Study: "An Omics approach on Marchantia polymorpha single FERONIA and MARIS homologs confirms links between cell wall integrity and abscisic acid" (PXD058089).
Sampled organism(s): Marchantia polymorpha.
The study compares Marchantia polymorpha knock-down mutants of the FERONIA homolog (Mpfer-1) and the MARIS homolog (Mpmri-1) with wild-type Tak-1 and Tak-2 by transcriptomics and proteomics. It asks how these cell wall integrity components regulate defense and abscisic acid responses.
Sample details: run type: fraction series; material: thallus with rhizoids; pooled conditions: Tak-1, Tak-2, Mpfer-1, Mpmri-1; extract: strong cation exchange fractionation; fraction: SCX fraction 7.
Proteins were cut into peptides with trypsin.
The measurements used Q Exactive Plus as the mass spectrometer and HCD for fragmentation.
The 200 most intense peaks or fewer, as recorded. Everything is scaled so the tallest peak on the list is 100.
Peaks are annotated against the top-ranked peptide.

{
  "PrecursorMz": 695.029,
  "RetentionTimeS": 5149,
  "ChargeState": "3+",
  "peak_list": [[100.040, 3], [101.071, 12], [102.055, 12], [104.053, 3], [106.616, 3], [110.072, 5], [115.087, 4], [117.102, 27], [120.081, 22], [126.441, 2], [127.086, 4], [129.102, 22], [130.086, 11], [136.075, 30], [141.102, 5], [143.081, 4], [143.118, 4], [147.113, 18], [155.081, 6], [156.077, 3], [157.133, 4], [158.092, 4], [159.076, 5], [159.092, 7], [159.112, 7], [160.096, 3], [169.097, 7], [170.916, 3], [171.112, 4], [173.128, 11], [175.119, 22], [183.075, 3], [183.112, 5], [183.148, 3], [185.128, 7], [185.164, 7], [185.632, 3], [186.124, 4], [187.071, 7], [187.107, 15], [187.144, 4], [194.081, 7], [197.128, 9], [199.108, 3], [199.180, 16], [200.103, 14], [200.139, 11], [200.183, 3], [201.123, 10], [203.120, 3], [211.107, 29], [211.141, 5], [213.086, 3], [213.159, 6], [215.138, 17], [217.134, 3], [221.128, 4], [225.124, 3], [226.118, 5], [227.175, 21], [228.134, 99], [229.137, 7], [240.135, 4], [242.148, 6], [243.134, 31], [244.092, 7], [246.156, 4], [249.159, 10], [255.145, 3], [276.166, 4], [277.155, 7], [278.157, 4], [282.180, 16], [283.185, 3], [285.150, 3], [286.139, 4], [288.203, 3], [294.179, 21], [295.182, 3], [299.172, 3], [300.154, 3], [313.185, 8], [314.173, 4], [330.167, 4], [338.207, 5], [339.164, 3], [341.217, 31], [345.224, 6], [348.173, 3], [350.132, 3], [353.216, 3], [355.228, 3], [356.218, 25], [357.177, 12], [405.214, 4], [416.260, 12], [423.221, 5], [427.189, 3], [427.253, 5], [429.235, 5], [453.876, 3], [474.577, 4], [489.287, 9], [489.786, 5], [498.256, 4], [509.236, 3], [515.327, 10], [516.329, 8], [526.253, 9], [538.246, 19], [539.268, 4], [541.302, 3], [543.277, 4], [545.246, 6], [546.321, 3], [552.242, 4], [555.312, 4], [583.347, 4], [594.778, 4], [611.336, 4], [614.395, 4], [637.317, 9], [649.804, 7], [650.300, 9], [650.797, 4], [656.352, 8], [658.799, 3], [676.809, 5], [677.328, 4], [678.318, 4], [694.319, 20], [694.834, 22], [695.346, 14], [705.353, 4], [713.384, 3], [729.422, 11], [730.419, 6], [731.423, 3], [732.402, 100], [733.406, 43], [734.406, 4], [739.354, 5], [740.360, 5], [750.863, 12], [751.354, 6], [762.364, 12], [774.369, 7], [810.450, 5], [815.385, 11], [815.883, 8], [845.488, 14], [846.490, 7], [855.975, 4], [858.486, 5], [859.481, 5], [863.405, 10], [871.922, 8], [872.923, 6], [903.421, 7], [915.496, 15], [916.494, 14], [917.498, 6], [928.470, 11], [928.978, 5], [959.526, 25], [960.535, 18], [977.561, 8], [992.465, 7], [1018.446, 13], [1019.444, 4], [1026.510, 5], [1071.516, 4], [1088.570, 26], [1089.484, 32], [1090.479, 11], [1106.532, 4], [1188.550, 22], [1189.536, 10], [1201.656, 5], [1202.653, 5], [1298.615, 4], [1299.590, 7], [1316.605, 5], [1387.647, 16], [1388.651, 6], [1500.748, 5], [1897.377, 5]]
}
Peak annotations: [(147.113, "y_1 +K"), (294.179, "y_2 +F"), (423.221, "y_3 +E"), (538.246, "y_4 +N(+0.98)"), (637.317, "y_5 +V"), (774.369, "y_6 +H"), (903.421, "y_7 +E"), (1018.446, "y_8 +D"), (1089.484, "y_9 +A"), (545.246, "y_9²⁺"), (1188.550, "y_10 +V"), (594.778, "y_10²⁺"), (1316.605, "y_11 +Q"), (658.799, "y_11²⁺"), (1387.647, "y_12 +A"), (1500.748, "y_13 +I"), (750.863, "y_13²⁺"), (815.385, "y_14²⁺ +E"), (871.922, "y_15²⁺ +L"), (928.470, "y_16²⁺ +L"), (228.134, "b_2 +VQ"), (341.217, "b_3 +L"), (583.347, "b_5 +LE"), (129.102, "y_1-H2O"), (130.086, "y_1-NH3"), (277.155, "y_2-NH3"), (405.214, "y_3-H2O"), (1298.615, "y_11-H2O"), (1299.590, "y_11-NH3"), (649.804, "y_11-H2O²⁺"), (650.300, "y_11-NH3²⁺"), (863.405, "y_15-NH3²⁺"), (211.107, "b_2-NH3"), (977.561, "b_9-NH3"), (200.139, "a_2"), (286.139, "int(VAD)"), (299.172, "int(AQV)"), (313.185, "int(IAQ)"), (338.207, "int(LLE-H2O)"), (356.218, "int(LLE)"), (427.253, "int(LEIA)"), (101.071, "imm. Q"), (102.055, "imm. E"), (110.072, "imm. H"), (120.081, "imm. F"), (229.137, "b_2 isotope"), (295.182, "y_2 isotope"), (650.797, "y_11-NH3²⁺ isotope"), (815.883, "y_14²⁺ isotope"), (928.978, "y_16²⁺ isotope"), (1019.444, "y_8 isotope"), (1090.479, "y_9 isotope"), (1388.651, "y_12 isotope")]
Shortlist:
#1 VQLLEIAQVADEHVN(+0.98)EFK, probability 0.99
Chemical formula: C93H147N23O31
Theoretical neutral mass: 2082.0633 Da
Explained intensity: 37%
Bonds covered: 16 of 17
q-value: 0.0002
Protein: UTP--glucose-1-phosphate uridylyltransferase (AXG93_267s1180, A0A176VMI2)
Residues: 272-289
Precursor neutral mass: 2082.065 Da
Stretches of unproven order: V1-Q2